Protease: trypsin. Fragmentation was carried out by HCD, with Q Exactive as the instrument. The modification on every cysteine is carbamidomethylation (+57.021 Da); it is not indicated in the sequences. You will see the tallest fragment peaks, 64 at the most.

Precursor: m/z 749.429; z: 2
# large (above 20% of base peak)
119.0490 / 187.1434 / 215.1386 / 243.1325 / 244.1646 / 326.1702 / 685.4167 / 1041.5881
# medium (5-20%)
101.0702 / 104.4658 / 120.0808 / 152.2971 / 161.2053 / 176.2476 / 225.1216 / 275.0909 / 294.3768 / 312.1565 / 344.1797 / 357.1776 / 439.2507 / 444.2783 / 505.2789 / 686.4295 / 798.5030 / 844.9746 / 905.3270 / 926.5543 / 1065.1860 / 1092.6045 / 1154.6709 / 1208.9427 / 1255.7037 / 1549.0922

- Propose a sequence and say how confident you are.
  * ELTIDQILQSLPK (very high, 99%)

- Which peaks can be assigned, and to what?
  - 101.0702: imm(Q)
- 215.1386: a2
- 225.1216: b2-H2O
- 243.1325: b2
- 244.1646: y2
- 326.1702: b3-H2O
- 344.1797: b3
- 357.1776: IDQ internal
- 439.2507: b4-H2O
- 444.2783: y4
- 685.4167: y6
- 798.5030: y7
- 926.5543: y8
- 1041.5881: y9
- 1154.6709: y10